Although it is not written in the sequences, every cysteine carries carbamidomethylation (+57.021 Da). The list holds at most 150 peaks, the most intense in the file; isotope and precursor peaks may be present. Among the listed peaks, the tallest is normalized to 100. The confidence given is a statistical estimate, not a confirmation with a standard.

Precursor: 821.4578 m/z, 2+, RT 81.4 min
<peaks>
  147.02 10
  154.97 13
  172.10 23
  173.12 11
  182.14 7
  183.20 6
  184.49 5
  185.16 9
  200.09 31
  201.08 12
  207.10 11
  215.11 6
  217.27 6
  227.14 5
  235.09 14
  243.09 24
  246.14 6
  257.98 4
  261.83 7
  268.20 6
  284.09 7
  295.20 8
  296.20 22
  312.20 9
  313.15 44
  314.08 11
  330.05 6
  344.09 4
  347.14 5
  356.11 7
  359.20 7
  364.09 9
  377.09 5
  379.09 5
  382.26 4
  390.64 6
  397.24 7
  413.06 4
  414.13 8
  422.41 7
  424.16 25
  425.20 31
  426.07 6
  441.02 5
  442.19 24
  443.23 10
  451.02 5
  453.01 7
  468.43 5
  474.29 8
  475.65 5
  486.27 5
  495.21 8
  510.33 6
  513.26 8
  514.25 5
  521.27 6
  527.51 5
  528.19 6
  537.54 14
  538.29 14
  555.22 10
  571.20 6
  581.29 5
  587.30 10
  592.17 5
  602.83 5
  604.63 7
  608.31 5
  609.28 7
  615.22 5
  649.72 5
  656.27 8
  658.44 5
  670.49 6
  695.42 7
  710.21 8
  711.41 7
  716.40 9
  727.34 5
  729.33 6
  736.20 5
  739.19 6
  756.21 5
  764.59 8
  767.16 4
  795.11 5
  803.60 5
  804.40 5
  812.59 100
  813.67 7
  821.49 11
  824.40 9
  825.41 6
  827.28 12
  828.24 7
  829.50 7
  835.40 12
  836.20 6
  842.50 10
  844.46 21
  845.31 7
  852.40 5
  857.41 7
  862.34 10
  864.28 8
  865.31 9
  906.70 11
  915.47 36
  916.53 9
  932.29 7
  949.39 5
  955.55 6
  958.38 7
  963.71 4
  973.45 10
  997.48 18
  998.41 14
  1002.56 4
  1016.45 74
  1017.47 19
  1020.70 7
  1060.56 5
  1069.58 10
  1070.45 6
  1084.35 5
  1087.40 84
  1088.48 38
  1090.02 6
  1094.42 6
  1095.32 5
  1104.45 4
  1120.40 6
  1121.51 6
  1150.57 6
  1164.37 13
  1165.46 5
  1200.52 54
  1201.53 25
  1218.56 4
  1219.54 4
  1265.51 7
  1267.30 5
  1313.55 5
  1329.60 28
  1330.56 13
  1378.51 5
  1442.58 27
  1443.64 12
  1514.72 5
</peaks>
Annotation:
m/z 147.02: y(1)
m/z 172.10: a(2)
m/z 182.14: b(2)-H2O
m/z 200.09: b(2)
m/z 246.14: y(2)
m/z 295.20: b(3)-H2O
m/z 296.20: b(3)-NH3
m/z 313.15: b(3)
m/z 359.20: y(3)
m/z 414.13: a(4)
m/z 424.16: b(4)-H2O
m/z 425.20: b(4)-NH3
m/z 426.07: b(4)-NH3 isotope
m/z 442.19: b(4)
m/z 474.29: y(4)
m/z 538.29: b(5)-NH3
m/z 555.22: b(5)
m/z 587.30: y(5)
m/z 608.31: b(6)-H2O
m/z 609.28: b(6)-NH3
m/z 710.21: b(7)-NH3
m/z 716.40: y(6)
m/z 727.34: b(7)
m/z 812.59: prec-H2O++
m/z 844.46: y(7)
m/z 845.31: y(7) isotope
m/z 915.47: y(8)
m/z 916.53: y(8) isotope
m/z 1016.45: y(9)
m/z 1017.47: y(9) isotope
m/z 1069.58: y(10)-H2O
m/z 1087.40: y(10)
m/z 1088.48: y(10) isotope
m/z 1150.57: b(11)-H2O
m/z 1200.52: y(11)
m/z 1201.53: y(11) isotope
m/z 1265.51: b(12)-H2O
m/z 1329.60: y(12)
m/z 1330.56: y(12) isotope
m/z 1442.58: y(13)
m/z 1443.64: y(13) isotope
Candidate: QALELATAQELDLVK
Match confidence: very strong, 99%
Modifications: none; Elemental formula: C72H124N18O25; Theoretical neutral mass: 1640.8985 Da; Bond coverage: 13 of 14; Species: Filifactor alocis; Precursor neutral mass: 1640.901 Da; Residues whose order the peaks leave open: Q1-A2

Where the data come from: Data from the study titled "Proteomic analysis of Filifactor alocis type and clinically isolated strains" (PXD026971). Sample origin: Filifactor alocis. Recorded for this sample: material: cells; medium: fastidious anaerobe agar; time: 3 days; extract: tryptic digest (PreOmics iST). The protease used was trypsin. Instrument: Orbitrap Fusion (fragmentation by HCD). The fragment scans are low resolution (about ±0.5 m/z).